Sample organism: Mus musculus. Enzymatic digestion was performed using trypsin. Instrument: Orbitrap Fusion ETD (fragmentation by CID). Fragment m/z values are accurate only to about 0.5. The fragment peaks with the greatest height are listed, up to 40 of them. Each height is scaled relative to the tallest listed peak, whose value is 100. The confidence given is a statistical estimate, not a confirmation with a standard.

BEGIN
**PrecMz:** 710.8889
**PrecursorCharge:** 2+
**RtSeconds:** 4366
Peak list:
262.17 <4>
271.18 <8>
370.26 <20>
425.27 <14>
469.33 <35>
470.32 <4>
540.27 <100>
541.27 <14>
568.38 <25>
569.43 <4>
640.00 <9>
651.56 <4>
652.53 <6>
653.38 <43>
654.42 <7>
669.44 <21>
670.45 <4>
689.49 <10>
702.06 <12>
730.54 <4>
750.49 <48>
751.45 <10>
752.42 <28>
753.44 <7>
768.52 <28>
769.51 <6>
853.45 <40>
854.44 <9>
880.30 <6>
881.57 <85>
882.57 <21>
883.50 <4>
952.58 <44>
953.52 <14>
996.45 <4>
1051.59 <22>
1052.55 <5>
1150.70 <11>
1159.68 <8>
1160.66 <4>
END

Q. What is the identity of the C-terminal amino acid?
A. Residue: lysine (K).

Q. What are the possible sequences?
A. (+43.01)-VQVVVTVLDYDK (probable, 90%)

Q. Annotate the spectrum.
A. y2 = 262.17 | y3 = 425.27 | y4 = 540.27 | y5 = 653.38 | y6 = 752.42 | y7 = 853.45 | y8 = 952.58 | y9 = 1051.59 | y10 = 1150.70 | y11(2+) = 640.00 | b2 = 271.18 | b3 = 370.26 | b4 = 469.33 | b5 = 568.38 | b6 = 669.44 | b7 = 768.52 | b8 = 881.57 | b10 = 1159.68 | b6-18 = 651.56 | b6-17 = 652.53 | b7-18 = 750.49 | precursor-18(2+) = 702.06 | b4 isotope = 470.32 | y4 isotope = 541.27 | b5 isotope = 569.43 | y5 isotope = 654.42 | b6 isotope = 670.45 | y6 isotope = 753.44 | b7 isotope = 769.51 | y7 isotope = 854.44 | b8 isotope = 882.57 | y8 isotope = 953.52 | y9 isotope = 1052.55 | b10 isotope = 1160.66